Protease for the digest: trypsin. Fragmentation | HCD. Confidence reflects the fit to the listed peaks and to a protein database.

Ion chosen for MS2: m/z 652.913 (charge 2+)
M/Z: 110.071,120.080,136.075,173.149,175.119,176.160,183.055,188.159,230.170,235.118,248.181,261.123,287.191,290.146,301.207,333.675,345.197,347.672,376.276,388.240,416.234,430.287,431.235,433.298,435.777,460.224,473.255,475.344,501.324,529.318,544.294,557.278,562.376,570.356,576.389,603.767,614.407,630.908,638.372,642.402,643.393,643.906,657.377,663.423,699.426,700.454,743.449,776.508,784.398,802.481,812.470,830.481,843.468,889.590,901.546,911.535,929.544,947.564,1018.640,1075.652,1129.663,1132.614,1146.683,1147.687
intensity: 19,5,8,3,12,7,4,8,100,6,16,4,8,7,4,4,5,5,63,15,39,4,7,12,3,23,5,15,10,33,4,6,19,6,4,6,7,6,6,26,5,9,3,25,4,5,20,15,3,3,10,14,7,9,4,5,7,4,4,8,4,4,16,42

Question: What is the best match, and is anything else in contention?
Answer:
1. [TMT6plex]-GELLTSVK[TMT6plex] | 0.99

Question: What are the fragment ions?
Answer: 376.28: y1; 475.34: y2; 562.38: y3; 663.42: y4; 776.51: y5; 889.59: y6; 1018.64: y7; 287.19: b1; 416.23: b2; 529.32: b3; 642.40: b4; 743.45: b5; 830.48: b6; 929.54: b7; 812.47: b6-H2O; 911.54: b7-H2O; 388.24: a2; 501.32: a3; 614.41: a4; 643.91: prec-H2O²⁺; 230.17: whole tag

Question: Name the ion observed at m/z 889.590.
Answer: The peak at m/z 889.590 comes from y6, that is, the last 6 residues (LLTSVK), charge 1+.

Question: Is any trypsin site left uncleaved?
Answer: None.

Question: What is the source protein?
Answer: Ubiquitin carboxyl-terminal hydrolase 29 (Usp29, Q9ES63, Mus musculus), residues 352 to 359.

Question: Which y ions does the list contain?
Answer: y1, y2, y3, y4, y5, y6 and y7.